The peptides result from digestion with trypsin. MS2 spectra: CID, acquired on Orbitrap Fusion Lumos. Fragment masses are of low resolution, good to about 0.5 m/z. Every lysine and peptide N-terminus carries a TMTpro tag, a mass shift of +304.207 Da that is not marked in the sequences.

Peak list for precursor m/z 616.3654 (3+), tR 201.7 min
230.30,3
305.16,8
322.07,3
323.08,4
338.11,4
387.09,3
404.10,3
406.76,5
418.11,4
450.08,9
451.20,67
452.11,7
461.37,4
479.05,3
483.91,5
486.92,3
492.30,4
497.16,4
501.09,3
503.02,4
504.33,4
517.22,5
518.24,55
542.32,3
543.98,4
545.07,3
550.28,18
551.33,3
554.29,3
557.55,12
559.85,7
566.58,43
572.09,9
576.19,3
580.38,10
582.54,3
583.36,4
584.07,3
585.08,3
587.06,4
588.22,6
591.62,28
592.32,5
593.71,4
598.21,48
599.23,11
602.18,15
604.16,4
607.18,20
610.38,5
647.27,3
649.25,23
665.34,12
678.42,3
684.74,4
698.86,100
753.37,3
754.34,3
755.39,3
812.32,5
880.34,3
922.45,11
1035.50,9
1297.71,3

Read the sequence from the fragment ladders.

A precursor at m/z 616.3654 with charge 3+ means a neutral mass of 1846.074 Da.

Reading from the C-terminal end, the y series starts at water plus a proton (19.018):
y1 451.20: +432.18 = K(+304.21)
y2 550.28: +99.08 = V
y3 665.34: +115.06 = D
y4 812.32: +146.98 = F
Spacing between the final y ion and MH+: 1034.76 = residues left unassigned

b ions: N-terminus first, starting mass one proton (1.007):
b1 418.11: +417.10 = L/I with the terminal +304.21
b3 678.42: +260.31 = possibly E + M, or F + L/I, or L/I + M(+15.99), or P + Y (order not shown)
b5 922.45: +244.03 = possibly D + E, or F + P, or L/I + M, or M(+15.99) + P (order not shown)
b6 1035.50: +113.05 = L/I
b8 1297.71: +262.21 = possibly D + F, or D + M(+15.99), or M + M, or V + Y (order not shown)
Going from the last b ion to the whole peptide (MH+ minus water): 531.36 = possibly K(+304.21) + V (order not shown)

That gives L[gap 260.31][gap 244.03]LFDVK; these steps do not settle the rest. Leu and Ile weigh the same, so both are written L.

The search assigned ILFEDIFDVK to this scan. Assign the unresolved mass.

- LF: calculated 260.152, observed 260.31
- ED: calculated 244.070, observed 244.03
The whole peptide comes to 1846.074 Da, against 1846.074 measured.

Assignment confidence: near certain, 99%
Fragment assignments: 451.20 is y1, 550.28 is y2, 665.34 is y3, 812.32 is y4, 406.76 is y4++, 418.11 is b1, 678.42 is b3, 922.45 is b5, 1035.50 is b6, 518.24 is b6++, 591.62 is b7++, 1297.71 is b8, 649.25 is b8++, 698.86 is b9++, 647.27 is y3-H2O, 452.11 is y1 isotope, 551.33 is y2 isotope